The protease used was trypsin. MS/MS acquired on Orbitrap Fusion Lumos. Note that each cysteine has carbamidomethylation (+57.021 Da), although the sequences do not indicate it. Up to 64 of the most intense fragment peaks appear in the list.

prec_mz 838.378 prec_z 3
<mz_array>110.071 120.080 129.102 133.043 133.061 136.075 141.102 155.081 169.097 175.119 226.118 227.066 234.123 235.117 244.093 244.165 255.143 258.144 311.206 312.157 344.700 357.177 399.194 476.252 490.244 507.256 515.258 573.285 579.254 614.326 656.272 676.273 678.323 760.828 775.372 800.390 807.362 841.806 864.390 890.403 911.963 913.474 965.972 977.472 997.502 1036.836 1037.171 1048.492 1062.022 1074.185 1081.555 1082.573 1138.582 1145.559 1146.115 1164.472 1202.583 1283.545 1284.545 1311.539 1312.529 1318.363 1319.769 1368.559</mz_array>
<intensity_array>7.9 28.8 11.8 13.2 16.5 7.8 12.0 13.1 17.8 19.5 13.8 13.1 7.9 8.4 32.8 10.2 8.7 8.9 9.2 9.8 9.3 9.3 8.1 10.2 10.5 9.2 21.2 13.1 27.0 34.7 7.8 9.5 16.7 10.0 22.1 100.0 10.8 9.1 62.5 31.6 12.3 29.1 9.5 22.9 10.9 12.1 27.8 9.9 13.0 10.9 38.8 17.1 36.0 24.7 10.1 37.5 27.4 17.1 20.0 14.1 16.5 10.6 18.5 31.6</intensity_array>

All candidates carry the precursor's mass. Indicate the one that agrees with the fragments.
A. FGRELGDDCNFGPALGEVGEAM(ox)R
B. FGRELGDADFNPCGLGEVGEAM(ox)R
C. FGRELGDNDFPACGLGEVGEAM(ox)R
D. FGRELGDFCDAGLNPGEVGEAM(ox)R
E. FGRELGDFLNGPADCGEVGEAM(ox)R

Answer A: FGRELGDDCNFGPALGEVGEAM(ox)R. Matched ions (b and y): 16 for A, 8 for B, 8 for C, 7 for D and 7 for E.

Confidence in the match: 99%
Assignments: 175.119 y1+ +R | 579.254 y5+ | 678.323 y6+ +V | 807.362 y7+ +E | 864.390 y8+ +G | 977.472 y9+ +L | 1145.559 y11+ +PA | 573.285 y11++ | 1202.583 y12+ +G | 490.244 b4+ | 775.372 b7+ +LGD | 890.403 b8+ +D | 1164.472 b10+ +CN | 1311.539 b11+ +F | 656.272 b11++ | 1368.559 b12+ +G | 515.258 y5-CH4SO+ | 614.326 y6-CH4SO+ | 800.390 y8-CH4SO+ | 913.474 y9-CH4SO+ | 1081.555 y11-CH4SO+ | 1138.582 y12-CH4SO+ | 676.273 b12-NH3++ | 1283.545 a11+ | 226.118 internal GPA | 357.177 internal VGEA | 120.080 imm(F) | 133.043 imm(C(cam)) | 1284.545 a11+ 13C